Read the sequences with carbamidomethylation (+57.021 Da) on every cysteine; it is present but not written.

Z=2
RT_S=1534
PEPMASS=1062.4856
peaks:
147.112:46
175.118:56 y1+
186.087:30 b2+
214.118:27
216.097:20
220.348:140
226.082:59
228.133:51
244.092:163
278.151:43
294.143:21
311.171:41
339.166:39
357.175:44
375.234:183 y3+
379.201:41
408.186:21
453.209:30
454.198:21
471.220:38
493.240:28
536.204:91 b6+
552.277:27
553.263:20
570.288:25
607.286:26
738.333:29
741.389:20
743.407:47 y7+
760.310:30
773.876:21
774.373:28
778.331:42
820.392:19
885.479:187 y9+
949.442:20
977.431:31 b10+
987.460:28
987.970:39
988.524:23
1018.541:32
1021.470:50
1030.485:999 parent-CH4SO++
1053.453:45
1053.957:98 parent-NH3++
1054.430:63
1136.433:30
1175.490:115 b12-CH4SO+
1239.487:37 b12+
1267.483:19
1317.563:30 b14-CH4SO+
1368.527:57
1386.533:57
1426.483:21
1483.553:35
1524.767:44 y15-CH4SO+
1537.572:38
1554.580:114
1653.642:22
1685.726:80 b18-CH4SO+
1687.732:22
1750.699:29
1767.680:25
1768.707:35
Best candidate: GQVGGDVNVEM[Oxidation]DAAPGVDLSR plus a sodium ion in place of a proton (+21.982 Da), site not determined, probability 40%
Measured neutral mass: 2122.957 Da

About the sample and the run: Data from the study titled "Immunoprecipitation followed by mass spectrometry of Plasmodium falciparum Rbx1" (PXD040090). Material from Plasmodium falciparum 3D7 was analysed. Experimental condition: genotype: episomal PfRbx1-myc expression; treatment: Myc-Trap immunoprecipitation; extract: anti-Myc immunoprecipitate eluate. Proteolysis was carried out with trypsin. Run on Q Exactive HF, fragmented with HCD.